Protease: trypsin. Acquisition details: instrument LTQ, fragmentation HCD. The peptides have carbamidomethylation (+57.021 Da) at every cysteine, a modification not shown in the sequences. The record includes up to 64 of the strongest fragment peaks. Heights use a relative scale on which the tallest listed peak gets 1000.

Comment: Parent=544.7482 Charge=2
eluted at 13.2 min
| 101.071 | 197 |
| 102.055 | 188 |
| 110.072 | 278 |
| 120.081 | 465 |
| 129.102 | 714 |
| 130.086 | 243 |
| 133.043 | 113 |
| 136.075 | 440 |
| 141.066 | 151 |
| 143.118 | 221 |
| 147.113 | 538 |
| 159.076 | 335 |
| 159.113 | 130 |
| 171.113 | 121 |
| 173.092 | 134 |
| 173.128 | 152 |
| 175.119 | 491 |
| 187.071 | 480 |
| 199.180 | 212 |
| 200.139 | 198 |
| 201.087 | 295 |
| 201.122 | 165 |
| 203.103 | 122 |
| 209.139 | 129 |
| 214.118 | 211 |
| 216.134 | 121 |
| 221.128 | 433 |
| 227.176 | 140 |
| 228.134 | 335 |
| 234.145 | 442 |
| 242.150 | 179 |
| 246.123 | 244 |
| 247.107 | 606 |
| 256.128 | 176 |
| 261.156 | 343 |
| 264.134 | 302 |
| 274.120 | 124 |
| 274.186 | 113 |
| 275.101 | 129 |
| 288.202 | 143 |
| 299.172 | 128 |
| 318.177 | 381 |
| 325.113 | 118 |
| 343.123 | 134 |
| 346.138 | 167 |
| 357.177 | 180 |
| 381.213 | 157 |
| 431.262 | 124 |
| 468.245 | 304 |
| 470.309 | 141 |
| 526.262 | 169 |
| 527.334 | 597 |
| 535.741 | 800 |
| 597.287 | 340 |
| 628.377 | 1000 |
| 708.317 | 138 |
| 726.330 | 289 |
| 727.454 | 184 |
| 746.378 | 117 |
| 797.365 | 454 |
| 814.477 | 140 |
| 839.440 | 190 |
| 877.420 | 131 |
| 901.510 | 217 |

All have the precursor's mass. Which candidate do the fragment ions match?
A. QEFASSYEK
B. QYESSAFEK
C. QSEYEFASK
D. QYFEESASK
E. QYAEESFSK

E fits best. Matching the b and y ions to the spectrum gives 1 for A, 2 for B, 2 for C, 3 for D and 7 for E.

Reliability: secure, 99%
Fragment ions: 535.74 [parent-18^2] | 129.10 [y1-18] | 147.11 [y1] | 120.08 [imm(F)] | 797.37 [y7] | 234.15 [y2] | 136.08 [imm(Y)] | 597.29 [y5] | 468.25 [y4] | 264.13 [a2] | 726.33 [y6] | 130.09 [y1-17] | 101.07 [a1] | 102.06 [imm(E)] | 346.14 [b3-17] | 381.21 [y3] | 708.32 [y6-18] | 275.10 [b2-17] | 274.12 [b2-18] | 216.13 [y2-18]
Likely also present: GESSVTGPVVR/2 at m/z 544.29, with 175.12 [y1] | 187.07 [b2] | 274.19 [y2] | 470.31 [y4] | 628.38 [y6] | 814.48 [y8] | 901.51 [y9]